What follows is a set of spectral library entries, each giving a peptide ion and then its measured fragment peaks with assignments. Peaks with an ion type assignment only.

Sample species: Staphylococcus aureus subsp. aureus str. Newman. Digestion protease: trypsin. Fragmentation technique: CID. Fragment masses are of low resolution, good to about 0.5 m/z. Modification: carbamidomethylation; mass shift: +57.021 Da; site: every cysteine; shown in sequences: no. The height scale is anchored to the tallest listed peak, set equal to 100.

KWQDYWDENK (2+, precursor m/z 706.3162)
261.09 14.3 y2
298.13 10.3 b2-NH3
372.24 13.9 y3-H2O
390.28 10.7 y3
505.25 14.6 y4
558.32 37.6 b4
674.38 12.6 y5-NH3
697.07 100.0 p-H2O++
854.43 60.7 y6
855.53 12.4 y6 isotope
907.55 14.8 b6
969.40 35.1 y7
1022.50 42.2 b7
1023.52 14.2 b7 isotope
1080.48 24.0 y8-NH3
1097.57 27.4 y8
1151.57 22.2 b8
1265.66 12.3 b9
1283.58 68.4 y9
1284.61 20.8 y9 isotope
How sure: 0.99